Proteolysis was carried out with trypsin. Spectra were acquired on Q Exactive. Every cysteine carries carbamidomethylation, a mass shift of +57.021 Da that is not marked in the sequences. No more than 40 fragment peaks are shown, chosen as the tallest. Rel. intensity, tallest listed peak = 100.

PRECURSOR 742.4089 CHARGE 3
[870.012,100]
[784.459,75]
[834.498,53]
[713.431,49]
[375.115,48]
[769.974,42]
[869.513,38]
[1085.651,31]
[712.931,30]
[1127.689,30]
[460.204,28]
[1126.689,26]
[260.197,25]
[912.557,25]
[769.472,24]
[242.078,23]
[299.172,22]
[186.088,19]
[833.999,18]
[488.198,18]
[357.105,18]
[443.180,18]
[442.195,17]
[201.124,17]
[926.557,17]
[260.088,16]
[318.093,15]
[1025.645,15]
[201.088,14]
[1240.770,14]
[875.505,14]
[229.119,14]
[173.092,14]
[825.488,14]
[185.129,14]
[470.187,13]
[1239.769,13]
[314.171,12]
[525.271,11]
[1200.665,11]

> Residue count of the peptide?
21 residues.

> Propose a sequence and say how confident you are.
GSDDLAELGQLTLKPEANIIK
Confidence: 0.99

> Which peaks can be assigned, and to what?
784.459 is y7, 713.431 is y13(2+) iso1, 375.115 is b4, 769.974 is y14(2+) iso1, 869.513 is y16(2+), 712.931 is y13(2+), 1127.689 is y10 iso1, 460.204 is a5, 1126.689 is y10, 260.197 is y2, 912.557 is y8, 769.472 is y14(2+), 242.078 is b3-H2O, 299.172 is internal LGQ, 186.088 is internal GQ, 833.999 is y15(2+), 488.198 is b5, 357.105 is b4-H2O, 201.124 is internal DL-CO, 260.088 is b3, 318.093 is internal SDD, 1025.645 is y9, 201.088 is internal AE, 1240.770 is y11 iso1, 229.119 is internal DL, 173.092 is internal AE-CO, 825.488 is y15-NH3(2+), 185.129 is internal LA, 470.187 is b5-H2O, 1239.769 is y11, 314.171 is internal LAE, 525.271 is internal PEANI

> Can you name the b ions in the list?
b3, b4 and b5.

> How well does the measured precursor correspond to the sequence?
The expected m/z is 742.4056, making the error +4.4 ppm.

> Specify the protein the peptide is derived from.
Isocitrate dehydrogenase [NADP] (C5615_06080, A0A2S8J1D4, Burkholderia cepacia), residues 63 to 83 (shared; other genes: 19).

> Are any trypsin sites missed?
None were missed.